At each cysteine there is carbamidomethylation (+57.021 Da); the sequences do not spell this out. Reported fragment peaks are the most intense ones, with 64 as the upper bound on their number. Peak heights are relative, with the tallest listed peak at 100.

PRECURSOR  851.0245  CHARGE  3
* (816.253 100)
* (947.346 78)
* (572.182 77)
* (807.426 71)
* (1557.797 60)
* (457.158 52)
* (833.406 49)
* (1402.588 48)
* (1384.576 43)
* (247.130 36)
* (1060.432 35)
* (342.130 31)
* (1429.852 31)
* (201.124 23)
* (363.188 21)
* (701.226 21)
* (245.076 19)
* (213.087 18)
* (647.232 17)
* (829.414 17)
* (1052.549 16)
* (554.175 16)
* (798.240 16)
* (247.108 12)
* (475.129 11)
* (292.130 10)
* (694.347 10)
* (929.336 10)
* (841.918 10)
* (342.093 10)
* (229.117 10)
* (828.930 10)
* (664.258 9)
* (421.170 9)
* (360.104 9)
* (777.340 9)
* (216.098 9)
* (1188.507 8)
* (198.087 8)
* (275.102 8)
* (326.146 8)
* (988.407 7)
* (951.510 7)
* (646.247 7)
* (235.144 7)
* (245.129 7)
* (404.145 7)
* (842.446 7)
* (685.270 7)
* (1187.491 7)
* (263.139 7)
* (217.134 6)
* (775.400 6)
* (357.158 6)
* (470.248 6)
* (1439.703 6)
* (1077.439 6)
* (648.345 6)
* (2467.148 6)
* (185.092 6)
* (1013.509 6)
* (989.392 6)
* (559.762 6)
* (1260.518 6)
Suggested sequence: QYEQDLNDAQNTALPDEDDEDL [0.90]
Mods: none
Precursor mass error: -0.0 ppm
Explained intensity: 44%
Backbone bonds with an ion: 8 of 21
Source protein: GTP-binding nuclear protein (NEMVEDRAFT_v1g170199, A7SG05)
Neutral mass: 2550.052 Da
Order not fixed by the main ion series: Q1-Y2, Q4-D5, N7-A9, Q10-A13, P15-E20, D21-L22
What each peak is: y2-H2O+ (229.117); y2+ (247.130); b2-NH3+ (275.102); b2+ (292.130); DED-H2O internal (342.093); PDE internal (342.130); DED internal (360.104); b3-NH3+ (404.145); b3+ (421.170); PDED internal (457.158); DEDD internal (475.129); PDEDD internal (572.182); b5-H2O+ (646.247); b5-NH3+ (647.232); b5+ (664.258); PDEDDE internal (701.226); b6+ (777.340); y8-H2O+ (929.336); y8+ (947.346); b8-H2O+ (988.407); b8-NH3+ (989.392); y9+ (1060.432); b9+ (1077.439); b10-H2O+ (1187.491); b12-H2O+ (1402.588)

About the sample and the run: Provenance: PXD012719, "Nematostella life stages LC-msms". Derived from Nematostella vectensis. Proteins were digested with trypsin. What were the spectra measured on? Q Exactive. Note that fragments of known charge are reported as if singly charged.